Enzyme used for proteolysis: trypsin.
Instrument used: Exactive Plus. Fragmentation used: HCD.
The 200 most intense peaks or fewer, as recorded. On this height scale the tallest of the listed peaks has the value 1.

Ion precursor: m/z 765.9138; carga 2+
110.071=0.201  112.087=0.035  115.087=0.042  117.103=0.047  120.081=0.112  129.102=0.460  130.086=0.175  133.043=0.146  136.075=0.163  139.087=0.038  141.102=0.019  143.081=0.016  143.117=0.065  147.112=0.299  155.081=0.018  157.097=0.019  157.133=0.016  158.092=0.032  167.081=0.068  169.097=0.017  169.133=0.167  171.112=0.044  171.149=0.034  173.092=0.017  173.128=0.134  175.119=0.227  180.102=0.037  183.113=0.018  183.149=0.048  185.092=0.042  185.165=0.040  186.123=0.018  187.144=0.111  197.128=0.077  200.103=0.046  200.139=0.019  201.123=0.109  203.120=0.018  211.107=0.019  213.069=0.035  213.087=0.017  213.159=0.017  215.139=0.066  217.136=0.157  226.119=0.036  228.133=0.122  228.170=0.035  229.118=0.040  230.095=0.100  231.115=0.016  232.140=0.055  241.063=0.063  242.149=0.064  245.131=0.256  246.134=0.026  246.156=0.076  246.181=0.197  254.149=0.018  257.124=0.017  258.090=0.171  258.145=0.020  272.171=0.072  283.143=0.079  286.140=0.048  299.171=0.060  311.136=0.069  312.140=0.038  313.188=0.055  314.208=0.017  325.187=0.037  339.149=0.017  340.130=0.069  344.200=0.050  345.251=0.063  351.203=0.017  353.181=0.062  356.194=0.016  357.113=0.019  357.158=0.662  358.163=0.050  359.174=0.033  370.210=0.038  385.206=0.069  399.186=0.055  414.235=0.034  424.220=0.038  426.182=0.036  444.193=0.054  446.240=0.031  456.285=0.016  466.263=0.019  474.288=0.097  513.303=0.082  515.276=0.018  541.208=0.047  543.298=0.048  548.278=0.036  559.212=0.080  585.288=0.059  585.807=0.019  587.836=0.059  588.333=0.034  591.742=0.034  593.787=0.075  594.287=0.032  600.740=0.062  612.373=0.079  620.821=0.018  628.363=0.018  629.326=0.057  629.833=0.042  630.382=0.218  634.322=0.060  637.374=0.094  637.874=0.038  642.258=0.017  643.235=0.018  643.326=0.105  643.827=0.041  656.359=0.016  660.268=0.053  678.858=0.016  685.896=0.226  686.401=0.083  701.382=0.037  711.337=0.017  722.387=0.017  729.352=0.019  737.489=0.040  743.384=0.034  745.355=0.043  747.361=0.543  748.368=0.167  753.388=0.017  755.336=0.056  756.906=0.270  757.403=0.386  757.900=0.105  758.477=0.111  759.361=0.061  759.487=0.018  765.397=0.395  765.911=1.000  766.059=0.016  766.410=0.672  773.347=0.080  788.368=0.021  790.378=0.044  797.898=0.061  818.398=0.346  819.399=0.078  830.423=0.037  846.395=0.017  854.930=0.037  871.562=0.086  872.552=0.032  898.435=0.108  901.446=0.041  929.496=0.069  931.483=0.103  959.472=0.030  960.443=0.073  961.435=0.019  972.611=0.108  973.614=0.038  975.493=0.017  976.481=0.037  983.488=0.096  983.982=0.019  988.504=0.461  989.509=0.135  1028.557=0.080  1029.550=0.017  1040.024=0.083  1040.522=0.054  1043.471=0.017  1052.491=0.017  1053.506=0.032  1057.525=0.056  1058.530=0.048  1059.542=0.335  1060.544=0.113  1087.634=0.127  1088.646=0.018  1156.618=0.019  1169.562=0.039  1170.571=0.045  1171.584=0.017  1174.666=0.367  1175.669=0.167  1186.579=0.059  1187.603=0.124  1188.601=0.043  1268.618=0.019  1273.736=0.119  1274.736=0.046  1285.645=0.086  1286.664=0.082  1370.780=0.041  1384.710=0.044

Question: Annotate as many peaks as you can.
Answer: y1 = 147.11, y2 = 246.18, y3 = 345.25, y4 = 474.29, y6 = 630.38, y7 = 758.48, y8 = 871.56, y9 = 972.61, y10 = 1087.63, y11 = 1174.67, y11^2 = 587.84, y12 = 1273.74, y12^2 = 637.37, y13 = 1370.78, y13^2 = 685.90, b2 = 258.09, b3 = 357.16, b4 = 444.19, b5 = 559.21, b6 = 660.27, b7 = 773.35, b8 = 901.45, b10 = 1057.53, b11 = 1186.58, b11^2 = 593.79, b12 = 1285.65, b12^2 = 643.33, b13 = 1384.71, y1-H2O = 129.10, y1-NH3 = 130.09, y2-H2O = 228.17, y4-H2O = 456.29, y6-H2O = 612.37, y12-H2O^2 = 628.36, b3-H2O = 339.15, b4-H2O = 426.18, b5-H2O = 541.21, b6-H2O = 642.26, b7-H2O = 755.34, b11-NH3 = 1169.56, b12-NH3 = 1268.62, b12-H2O^2 = 634.32, a1 = 133.04, a2 = 230.10, a7 = 745.36, prec-H2O^2 = 756.91, prec-NH3^2 = 757.40, prec^2 = 765.91, internal-GV = 157.10, internal-PV-CO = 169.13, internal-KG = 186.12, internal-TL-CO = 187.14, internal-PV = 197.13, internal-VE-CO = 201.12, internal-VE-H2O = 211.11, internal-TL = 215.14, internal-VE = 229.12, internal-GVE = 286.14, internal-GVEV = 385.21, internal-PVSD = 399.19, internal-KGVE = 414.24, b3 M+1 = 358.16, y11^2 M+1 = 588.33, b11^2 M+1 = 594.29, y12^2 M+1 = 637.87, b12^2 M+1 = 643.83, y13^2 M+1 = 686.40, prec-NH3^2 M+1 = 757.90, y7 M+1 = 759.49, prec^2 M+1 = 766.41, y9 M+1 = 973.61, b10 M+1 = 1058.53, y10 M+1 = 1088.65, b11-NH3 M+1 = 1170.57, b11-NH3 M+2 = 1171.58, y11 M+1 = 1175.67, y12 M+1 = 1274.74

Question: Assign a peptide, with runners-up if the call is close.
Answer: C[+57.0215]PVSDTLKGVEVVK
How sure: very high
Runners-up: none found
Probably co-isolated: LMVQAGLAPSTSEAR, 2+, precursor 765.90. Ions: y1 = 175.12, b2 = 245.13, y2 = 246.16, b3 = 344.20, b5 = 543.30, y7 = 747.36, y8 = 818.40, y9 = 931.48, y10 = 988.50, y11 = 1059.54, y12 = 1187.60, y13 = 1286.66